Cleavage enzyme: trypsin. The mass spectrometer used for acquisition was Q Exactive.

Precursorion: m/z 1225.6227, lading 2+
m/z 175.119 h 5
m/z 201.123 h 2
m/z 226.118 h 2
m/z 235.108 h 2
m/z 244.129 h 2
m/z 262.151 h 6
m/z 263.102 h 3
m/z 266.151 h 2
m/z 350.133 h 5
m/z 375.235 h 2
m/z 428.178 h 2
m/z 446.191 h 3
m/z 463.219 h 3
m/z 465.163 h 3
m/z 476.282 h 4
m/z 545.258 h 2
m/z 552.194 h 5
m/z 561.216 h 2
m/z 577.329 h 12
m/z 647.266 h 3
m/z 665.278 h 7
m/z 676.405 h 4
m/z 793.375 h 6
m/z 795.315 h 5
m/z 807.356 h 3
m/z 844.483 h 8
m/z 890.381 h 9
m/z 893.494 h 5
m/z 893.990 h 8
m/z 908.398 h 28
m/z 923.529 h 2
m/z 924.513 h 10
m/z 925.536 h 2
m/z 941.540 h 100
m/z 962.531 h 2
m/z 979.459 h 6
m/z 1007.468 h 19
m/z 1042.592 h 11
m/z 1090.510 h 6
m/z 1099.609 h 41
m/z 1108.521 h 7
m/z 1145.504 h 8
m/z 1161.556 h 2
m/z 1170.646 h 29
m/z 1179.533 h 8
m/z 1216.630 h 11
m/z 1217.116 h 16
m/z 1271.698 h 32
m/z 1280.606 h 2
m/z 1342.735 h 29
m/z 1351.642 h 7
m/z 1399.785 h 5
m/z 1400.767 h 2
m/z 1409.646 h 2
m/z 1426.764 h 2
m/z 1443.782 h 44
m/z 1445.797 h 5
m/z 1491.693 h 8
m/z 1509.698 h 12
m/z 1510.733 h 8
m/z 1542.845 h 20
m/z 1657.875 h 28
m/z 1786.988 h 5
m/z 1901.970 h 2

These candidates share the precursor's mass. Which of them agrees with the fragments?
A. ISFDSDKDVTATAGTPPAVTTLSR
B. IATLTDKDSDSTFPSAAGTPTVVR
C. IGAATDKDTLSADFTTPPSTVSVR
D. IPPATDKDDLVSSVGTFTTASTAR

Final answer: A, ISFDSDKDVTATAGTPPAVTTLSR. Looking at matched b and y ions, we get 27 for A, 1 for B, 1 for C and 1 for D.

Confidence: confident
What each peak is: 175.119 -> y1+; 201.123 -> b2+; 235.108 -> int(SF); 244.129 -> int(DK); 262.151 -> y2+; 263.102 -> int(FD); 266.151 -> int(PPA); 350.133 -> int(SFD); 375.235 -> y3+; 446.191 -> int(DSDK); 463.219 -> b4+; 465.163 -> int(FDSD); 476.282 -> y4+; 577.329 -> y5+; 647.266 -> b6-H2O+; 665.278 -> b6+; 676.405 -> y6+; 793.375 -> b7+; 844.483 -> y8+; 890.381 -> b8-H2O+; 893.494 -> y18++; 893.990 -> y18++ isotope; 908.398 -> b8+; 923.529 -> y9-H2O+; 924.513 -> y9-NH3+; 941.540 -> y9+; 1007.468 -> b9+; 1042.592 -> y10+; 1090.510 -> b10-H2O+; 1099.609 -> y11+; 1108.521 -> b10+; 1161.556 -> b11-H2O+; 1170.646 -> y12+; 1216.630 -> prec-H2O++; 1217.116 -> prec-NH3++; 1271.698 -> y13+; 1280.606 -> b12+; 1342.735 -> y14+; 1351.642 -> b13+; 1426.764 -> y15-NH3+; 1443.782 -> y15+; 1491.693 -> b15-H2O+; 1509.698 -> b15+; 1542.845 -> y16+; 1657.875 -> y17+